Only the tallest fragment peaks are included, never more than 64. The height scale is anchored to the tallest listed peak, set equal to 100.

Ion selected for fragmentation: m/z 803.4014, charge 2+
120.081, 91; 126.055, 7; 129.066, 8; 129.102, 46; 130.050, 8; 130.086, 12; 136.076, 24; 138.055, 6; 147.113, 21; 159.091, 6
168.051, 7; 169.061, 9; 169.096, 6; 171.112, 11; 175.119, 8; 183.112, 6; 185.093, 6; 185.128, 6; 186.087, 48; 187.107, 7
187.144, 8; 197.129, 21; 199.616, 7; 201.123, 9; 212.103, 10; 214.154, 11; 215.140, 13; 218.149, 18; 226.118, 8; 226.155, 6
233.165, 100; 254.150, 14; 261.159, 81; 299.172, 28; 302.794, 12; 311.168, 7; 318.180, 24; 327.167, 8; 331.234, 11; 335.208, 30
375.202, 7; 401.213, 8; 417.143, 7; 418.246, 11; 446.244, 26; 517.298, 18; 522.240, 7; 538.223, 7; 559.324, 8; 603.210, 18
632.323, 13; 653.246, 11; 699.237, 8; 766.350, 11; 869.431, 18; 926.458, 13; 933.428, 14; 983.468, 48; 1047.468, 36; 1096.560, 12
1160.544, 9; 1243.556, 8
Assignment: FLGQIGGPGM[Oxidation]DADIAK (prob. 0.98)
PTMs: oxidation on M10
Calculated monoisotopic mass: 1604.7868 Da
Explained intensity: 66%
Bonds covered: 11 of 15
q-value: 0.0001
Measured neutral mass: 1604.788 Da
Order not fixed by the main ion series: F1-L2, P8-M10
Fragment assignments:
120.08	F immonium
129.10	y1-H2O
130.09	y1-NH3
147.11	y1
171.11	internal LG
185.13	internal IA
186.09	internal GQ
201.12	y2-NH3
212.10	internal GGP
218.15	y2
233.17	a2
261.16	b2
299.17	internal LGQ
318.18	b3
331.23	y3
417.14	internal PGM[Oxidation]D
418.25	a4
446.24	b4
517.30	y5
559.32	b5
603.21	internal PGM[Oxidation]DAD
632.32	y6
869.43	y9-CH4SO
926.46	y10-CH4SO
933.43	y9
1047.47	y11
1096.56	y12-CH4SO
1160.54	b12

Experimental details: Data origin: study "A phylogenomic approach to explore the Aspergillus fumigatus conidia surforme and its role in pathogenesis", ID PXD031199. Recorded for this sample: material: conidial surface peptides (trypsin shaving); medium: potato dextrose agar. Digestion was done with trypsin. Source instrument: Q Exactive HF.